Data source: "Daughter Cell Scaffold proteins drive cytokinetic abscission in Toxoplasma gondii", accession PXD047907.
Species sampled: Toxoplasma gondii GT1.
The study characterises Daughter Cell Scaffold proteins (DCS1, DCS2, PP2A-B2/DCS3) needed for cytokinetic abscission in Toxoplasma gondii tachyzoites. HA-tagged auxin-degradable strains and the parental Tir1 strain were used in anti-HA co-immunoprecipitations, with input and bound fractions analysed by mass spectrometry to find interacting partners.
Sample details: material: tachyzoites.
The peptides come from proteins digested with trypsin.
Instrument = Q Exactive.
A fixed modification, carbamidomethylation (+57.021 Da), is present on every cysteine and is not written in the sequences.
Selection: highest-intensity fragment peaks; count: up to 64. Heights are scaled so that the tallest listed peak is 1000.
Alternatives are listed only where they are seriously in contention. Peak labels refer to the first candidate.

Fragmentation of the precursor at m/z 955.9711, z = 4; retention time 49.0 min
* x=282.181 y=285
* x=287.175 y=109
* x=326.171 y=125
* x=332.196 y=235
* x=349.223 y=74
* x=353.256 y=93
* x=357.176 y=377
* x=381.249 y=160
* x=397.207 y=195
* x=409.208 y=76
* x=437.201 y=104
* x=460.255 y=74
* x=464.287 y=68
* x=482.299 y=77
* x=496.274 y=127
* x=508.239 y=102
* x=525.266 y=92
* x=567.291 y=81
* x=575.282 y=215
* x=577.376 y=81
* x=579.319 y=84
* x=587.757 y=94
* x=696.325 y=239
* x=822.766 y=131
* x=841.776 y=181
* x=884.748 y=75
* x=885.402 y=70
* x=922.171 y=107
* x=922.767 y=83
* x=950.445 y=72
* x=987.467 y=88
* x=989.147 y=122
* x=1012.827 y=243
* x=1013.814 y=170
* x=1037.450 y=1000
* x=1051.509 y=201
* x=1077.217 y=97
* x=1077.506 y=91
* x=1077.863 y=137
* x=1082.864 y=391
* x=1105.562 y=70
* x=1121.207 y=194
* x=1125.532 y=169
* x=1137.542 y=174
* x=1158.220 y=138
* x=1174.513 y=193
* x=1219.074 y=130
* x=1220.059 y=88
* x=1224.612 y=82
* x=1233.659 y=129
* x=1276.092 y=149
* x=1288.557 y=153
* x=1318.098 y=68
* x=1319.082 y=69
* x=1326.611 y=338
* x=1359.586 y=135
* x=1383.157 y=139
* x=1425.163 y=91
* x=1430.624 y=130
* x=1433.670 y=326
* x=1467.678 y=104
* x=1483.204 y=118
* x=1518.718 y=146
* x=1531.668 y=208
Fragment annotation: internal PIA = 282.181; internal DPI = 326.171; b3 = 332.196; internal IQD = 357.176; internal PIAV = 381.249; internal DPIA = 397.207; b4 = 460.255; internal PIAVT = 482.299; y5 = 567.291; b5 = 575.282; y10^2+ = 587.757; y6 = 696.325; y24^3+ = 884.748; y18^2+ = 987.467; y27^3+ = 989.147; y28^3+ = 1012.827; y9 = 1037.450; y19^2+ = 1051.509; y30^3+ = 1082.864; y31^3+ = 1121.207; y21^2+ = 1137.542; y10 = 1174.513; y22^2+ = 1219.074; y23^2+ = 1276.092; y11 = 1288.557; y24-NH3^2+ = 1318.098; y24^2+ = 1326.611; y12 = 1359.586; y25^2+ = 1383.157; y26-NH3^2+ = 1425.163; y13 = 1430.624; y26^2+ = 1433.670; y27^2+ = 1483.204; y28^2+ = 1518.718; y14 = 1531.668
Rank 1: FAIQDPIAVTITNYGDKVETITAANHPEDESFGTR
Match confidence: 99%
PTMs: none; Error: -1.0 ppm; Explained intensity: 70%; Backbone bonds with an ion: 21 of 34; Protein's organism: Toxoplasma gondii; Residues the ladder does not order: F1-I3, P6-I7, G15-D16, V18-I21, P27-D29, S31-R35